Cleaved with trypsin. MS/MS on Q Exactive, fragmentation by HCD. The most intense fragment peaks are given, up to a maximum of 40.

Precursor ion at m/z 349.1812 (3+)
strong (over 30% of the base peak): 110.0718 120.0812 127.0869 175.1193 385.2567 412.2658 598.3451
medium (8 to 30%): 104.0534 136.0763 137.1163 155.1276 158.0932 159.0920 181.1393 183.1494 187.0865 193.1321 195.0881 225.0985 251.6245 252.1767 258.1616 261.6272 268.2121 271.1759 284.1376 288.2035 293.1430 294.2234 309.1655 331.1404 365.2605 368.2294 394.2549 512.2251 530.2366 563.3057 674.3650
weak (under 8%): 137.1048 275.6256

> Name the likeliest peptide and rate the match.
FSHGTMPLR, 99%

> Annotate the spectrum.
104.0534 [M immonium], 110.0718 [H immonium], 120.0812 [F immonium], 158.0932 [y1-17], 175.1193 [y1], 193.1321 [y3^2], 195.0881 [HG internal], 225.0985 [SH internal], 271.1759 [y2-17], 288.2035 [y2], 331.1404 [b6^2], 368.2294 [y3-17], 385.2567 [y3], 512.2251 [b5-18], 530.2366 [b5], 674.3650 [y6]

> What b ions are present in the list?
b5 and b6.

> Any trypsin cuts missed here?
Count: 0.

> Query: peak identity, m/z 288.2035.
m/z 288.2035: y2, the last 2 residues (LR), charge 1+.

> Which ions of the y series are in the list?
y1, y2, y3 and y6.